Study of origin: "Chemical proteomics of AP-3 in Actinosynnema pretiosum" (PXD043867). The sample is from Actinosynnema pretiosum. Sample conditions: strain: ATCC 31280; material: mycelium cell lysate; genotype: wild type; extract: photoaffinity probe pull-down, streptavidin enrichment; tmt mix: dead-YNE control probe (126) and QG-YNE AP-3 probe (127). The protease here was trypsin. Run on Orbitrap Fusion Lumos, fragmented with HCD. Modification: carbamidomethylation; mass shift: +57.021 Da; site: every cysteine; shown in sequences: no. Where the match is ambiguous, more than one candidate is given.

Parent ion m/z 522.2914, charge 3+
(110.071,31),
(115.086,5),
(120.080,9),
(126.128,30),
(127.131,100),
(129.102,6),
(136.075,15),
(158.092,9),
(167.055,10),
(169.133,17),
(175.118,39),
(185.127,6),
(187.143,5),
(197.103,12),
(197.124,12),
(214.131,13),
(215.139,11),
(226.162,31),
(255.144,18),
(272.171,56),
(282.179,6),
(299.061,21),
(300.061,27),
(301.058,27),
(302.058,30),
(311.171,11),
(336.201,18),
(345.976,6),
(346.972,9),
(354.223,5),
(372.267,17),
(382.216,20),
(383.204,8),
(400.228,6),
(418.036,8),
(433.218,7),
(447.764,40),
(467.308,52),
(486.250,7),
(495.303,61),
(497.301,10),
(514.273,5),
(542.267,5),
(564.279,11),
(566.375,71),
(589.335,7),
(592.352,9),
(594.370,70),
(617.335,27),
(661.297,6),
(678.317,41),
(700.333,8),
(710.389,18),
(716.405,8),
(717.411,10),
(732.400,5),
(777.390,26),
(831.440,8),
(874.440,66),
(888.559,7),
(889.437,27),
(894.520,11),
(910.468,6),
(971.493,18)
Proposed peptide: GRPAIVPPVNYEPR
Confidence: 99%
Mods: none
Formula: C71H113N21O19
Explained intensity: 50%
Backbone bonds with an ion: 10 of 13
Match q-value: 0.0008
Protein match: Lsr2 DNA-binding domain-containing protein (KCV87_00730, A0AA45L7X4)
Protein positions: 672-685
Species: Actinosynnema pretiosum
Neutral mass: 1563.852 Da
Residues the ladder does not order: G1-R2, P3-A4, Y11-E12
Peaks accounted for:
(110.071,31) unassigned,
(115.086,5) unassigned,
(120.080,9) unassigned,
(126.128,30) unassigned,
(127.131,100) unassigned,
(129.102,6) unassigned,
(136.075,15) Y immonium,
(158.092,9) y1-NH3,
(167.055,10) unassigned,
(169.133,17) unassigned,
(175.118,39) y1,
(185.127,6) unassigned,
(187.143,5) unassigned,
(197.103,12) b2-NH3,
(197.124,12) unassigned,
(214.131,13) b2,
(215.139,11) unassigned,
(226.162,31) unassigned,
(255.144,18) y2-NH3,
(272.171,56) y2,
(282.179,6) PAI internal,
(299.061,21) unassigned,
(300.061,27) unassigned,
(301.058,27) unassigned,
(302.058,30) unassigned,
(311.171,11) PVN internal,
(336.201,18) unassigned,
(345.976,6) unassigned,
(346.972,9) unassigned,
(354.223,5) a4,
(372.267,17) unassigned,
(382.216,20) b4,
(383.204,8) y3-H2O,
(400.228,6) unassigned,
(418.036,8) unassigned,
(433.218,7) unassigned,
(447.764,40) unassigned,
(467.308,52) a5,
(486.250,7) y8²⁺,
(495.303,61) b5,
(497.301,10) unassigned,
(514.273,5) unassigned,
(542.267,5) unassigned,
(564.279,11) y4,
(566.375,71) a6,
(589.335,7) unassigned,
(592.352,9) unassigned,
(594.370,70) b6,
(617.335,27) unassigned,
(661.297,6) y5-NH3,
(678.317,41) y5,
(700.333,8) PPVNYE internal,
(710.389,18) unassigned,
(716.405,8) unassigned,
(717.411,10) unassigned,
(732.400,5) unassigned,
(777.390,26) y6,
(831.440,8) unassigned,
(874.440,66) y7,
(888.559,7) unassigned,
(889.437,27) unassigned,
(894.520,11) unassigned,
(910.468,6) unassigned,
(971.493,18) y8